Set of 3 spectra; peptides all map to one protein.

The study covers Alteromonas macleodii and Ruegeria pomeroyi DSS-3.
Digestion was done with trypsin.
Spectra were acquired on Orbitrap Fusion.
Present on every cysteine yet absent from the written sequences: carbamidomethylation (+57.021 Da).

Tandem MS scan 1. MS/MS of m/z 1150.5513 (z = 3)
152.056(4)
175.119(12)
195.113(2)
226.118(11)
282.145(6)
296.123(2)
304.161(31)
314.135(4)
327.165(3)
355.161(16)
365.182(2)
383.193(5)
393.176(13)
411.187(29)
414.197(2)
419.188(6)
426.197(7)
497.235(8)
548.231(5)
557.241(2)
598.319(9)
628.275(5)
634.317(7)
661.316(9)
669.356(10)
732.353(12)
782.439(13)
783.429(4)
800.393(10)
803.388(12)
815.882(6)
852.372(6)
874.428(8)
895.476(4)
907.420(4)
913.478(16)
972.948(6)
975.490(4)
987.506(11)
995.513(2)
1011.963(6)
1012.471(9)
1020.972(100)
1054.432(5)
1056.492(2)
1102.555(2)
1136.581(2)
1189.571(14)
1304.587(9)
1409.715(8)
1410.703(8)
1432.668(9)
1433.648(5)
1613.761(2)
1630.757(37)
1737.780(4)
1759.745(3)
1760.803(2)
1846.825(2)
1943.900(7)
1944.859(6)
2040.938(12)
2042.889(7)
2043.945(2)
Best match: IGAGVEALAMPQEAAPPSEPTGADSDLAAALEDER
Estimated confidence: secure
Peak labels:
y1 175.119
internal PP 195.113
internal PQ 226.118
internal PPS 282.145
internal PSE-18 296.123
y2 304.161
internal PSE 314.135
internal PTGA 327.165
internal PQE 355.161
internal PPSE 411.187
y3 419.188
internal PQEA 426.197
internal PQEAA 497.235
y4 548.231
b7 598.319
y5 661.316
y6 732.353
b9 782.439
y7 803.388
y16(2+) 815.882
y8 874.428
b10-18 895.476
b10 913.478
y9 987.506
y20-18(2+) 1011.963
y20-17(2+) 1012.471
y20(2+) 1020.972
y21(2+) 1056.492
y11 1189.571
y12 1304.587
b15 1409.715
y14 1432.668
y16 1630.757
y18 1846.825
y19 1943.900
y20 2040.938

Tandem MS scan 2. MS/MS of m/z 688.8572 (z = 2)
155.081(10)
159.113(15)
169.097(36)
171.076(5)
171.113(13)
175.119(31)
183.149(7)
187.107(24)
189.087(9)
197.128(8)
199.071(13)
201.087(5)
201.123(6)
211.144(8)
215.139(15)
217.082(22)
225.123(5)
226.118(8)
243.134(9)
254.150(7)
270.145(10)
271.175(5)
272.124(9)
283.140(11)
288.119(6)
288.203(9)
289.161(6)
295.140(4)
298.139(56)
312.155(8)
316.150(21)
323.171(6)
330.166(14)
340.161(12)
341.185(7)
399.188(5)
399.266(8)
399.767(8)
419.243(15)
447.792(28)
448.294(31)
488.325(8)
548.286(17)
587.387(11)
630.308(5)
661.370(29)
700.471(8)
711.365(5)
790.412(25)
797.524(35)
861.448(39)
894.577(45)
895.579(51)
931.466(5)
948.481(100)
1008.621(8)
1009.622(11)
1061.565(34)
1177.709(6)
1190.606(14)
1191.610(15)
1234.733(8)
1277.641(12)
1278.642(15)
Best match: VSELSAELEMLR
Estimated confidence: secure
Peak labels:
a2 159.113
b2-18 169.097
y1 175.119
b2 187.107
internal SE-28 189.087
internal SE-18 199.071
internal AE 201.087
internal LS 201.123
internal EL-28 215.139
internal SE 217.082
internal EL-18 225.123
internal EL 243.134
y2-17 271.175
internal SAE 288.119
y2 288.203
b3-18 298.139
internal SEL-18 312.155
b3 316.150
internal SEL 330.166
y3 419.243
y4 548.286
y5 661.370
y6 790.412
y7 861.448
y8 948.481
y9 1061.565
y10 1190.606
y10 isotope 1191.610
y11 1277.641
y11 isotope 1278.642
Probable co-eluting peptide: VATSVGDVVGPANPPLVTLVR, charge 3, m/z 687.73; its peaks: b2 171.113, y5 587.387, b7 630.308, y6 700.471, y7 797.524, y8 894.577, y9 1008.621

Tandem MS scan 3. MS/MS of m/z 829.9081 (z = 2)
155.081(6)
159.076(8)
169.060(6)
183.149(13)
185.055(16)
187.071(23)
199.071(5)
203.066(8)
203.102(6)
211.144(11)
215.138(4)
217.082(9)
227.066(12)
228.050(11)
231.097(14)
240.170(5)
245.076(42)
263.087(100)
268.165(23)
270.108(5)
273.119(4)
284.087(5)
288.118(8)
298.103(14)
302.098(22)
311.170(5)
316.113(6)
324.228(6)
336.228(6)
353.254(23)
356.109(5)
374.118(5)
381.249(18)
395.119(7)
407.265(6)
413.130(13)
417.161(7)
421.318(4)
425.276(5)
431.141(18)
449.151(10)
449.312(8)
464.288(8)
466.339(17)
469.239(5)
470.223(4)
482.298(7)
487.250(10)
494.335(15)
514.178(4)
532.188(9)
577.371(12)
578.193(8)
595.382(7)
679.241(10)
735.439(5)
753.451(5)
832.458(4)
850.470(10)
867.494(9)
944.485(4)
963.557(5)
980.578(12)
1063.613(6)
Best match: LGPLLTSANLTEGEDE
Estimated confidence: secure
Peak labels:
internal GP 155.081
internal SA 159.076
internal EG-18 169.060
internal PL-28 183.149
internal EG 187.071
internal TE-28 203.102
internal PL 211.144
internal LT 215.138
internal TE 231.097
a3 240.170
y2-18 245.076
y2 263.087
b3 268.165
internal TEG-18 270.108
internal SAN 273.119
internal GED-18 284.087
internal TEG 288.118
internal EGE-18 298.103
internal GED 302.098
internal EGE 316.113
internal PLL 324.228
a4 353.254
y3-18 374.118
b4 381.249
internal TEGE 417.161
internal PLLT 425.276
y4-18 431.141
y4 449.151
a5 466.339
b5 494.335
b6-18 577.371
y5 578.193
b6 595.382
y6 679.241
b8-18 735.439
b8 753.451
b9-17 850.470
b9 867.494
b10-17 963.557
b10 980.578
b11-18 1063.613

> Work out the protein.
WHEP-TRS domain-containing protein (SPO1866, Q5LSA2, Ruegeria pomeroyi).

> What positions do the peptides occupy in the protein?
IGAGVEALAMPQEAAPPSEPTGADSDLAAALEDER (18-52), VSELSAELEMLR (190-201), LGPLLTSANLTEGEDE (278-293).

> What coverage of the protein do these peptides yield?
63 of 293 residues covered (22%).